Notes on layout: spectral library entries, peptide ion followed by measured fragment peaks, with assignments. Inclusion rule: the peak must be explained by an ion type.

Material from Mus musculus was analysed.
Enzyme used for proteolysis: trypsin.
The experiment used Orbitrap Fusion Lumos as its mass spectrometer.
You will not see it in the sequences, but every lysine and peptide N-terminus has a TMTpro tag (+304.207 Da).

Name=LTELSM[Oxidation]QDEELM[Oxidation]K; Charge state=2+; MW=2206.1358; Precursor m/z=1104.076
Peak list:
305.214   69 (intact tag)
390.303   36 (a_1)
418.298   100 (b_1)
451.319   81 (y_1)
519.345   30 (b_2)
534.357   43 (y_2-CH4SO)
598.353   20 (y_2)
620.393   20 (a_3)
647.440   27 (y_3-CH4SO)
648.389   77 (b_3)
711.439   23 (y_3)
761.472   66 (b_4)
776.481   52 (y_4-CH4SO)
848.506   45 (b_5)
905.527   33 (y_5-CH4SO)
1020.553   21 (y_6-CH4SO)
1174.624   26 (b_8-CH4SO)
1238.626   21 (b_8)
1303.667   24 (b_9-CH4SO)
1432.714   37 (b_10-CH4SO)
ID confidence: high

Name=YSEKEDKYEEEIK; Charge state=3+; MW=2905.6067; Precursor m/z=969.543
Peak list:
305.214   92 (intact tag)
440.284   29 (a_1)
451.320   100 (y_1)
468.277   48 (b_1)
555.310   13 (b_2)
564.404   40 (y_2)
684.355   23 (b_3)
693.447   24 (y_3)
822.489   32 (y_4)
951.526   38 (y_5)
1114.591   13 (y_6)
1245.694   18 (b_5)
1360.724   62 (b_6)
1546.893   38 (y_7)
1793.022   15 (b_7)
2214.162   13 (b_10)
2343.218   21 (b_11)
2456.296   15 (b_12)
ID confidence: high

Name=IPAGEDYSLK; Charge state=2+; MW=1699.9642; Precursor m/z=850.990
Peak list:
305.214   41 (intact tag)
355.161   5 (int(PAGE))
390.303   55 (a_1)
418.298   100 (b_1)
451.320   29 (y_1)
470.188   8 (int(PAGED))
564.404   13 (y_2)
586.388   4 (b_3)
633.252   3 (int(PAGEDY))
651.436   15 (y_3)
772.451   2 (b_5)
814.499   19 (y_4)
887.479   7 (b_6)
929.525   8 (y_5)
1050.544   3 (b_7)
1115.590   8 (y_7)
1137.573   4 (b_8)
1186.626   4 (y_8)
1265.669   6 (y_9-H2O)
1283.679   56 (y_9)
ID confidence: high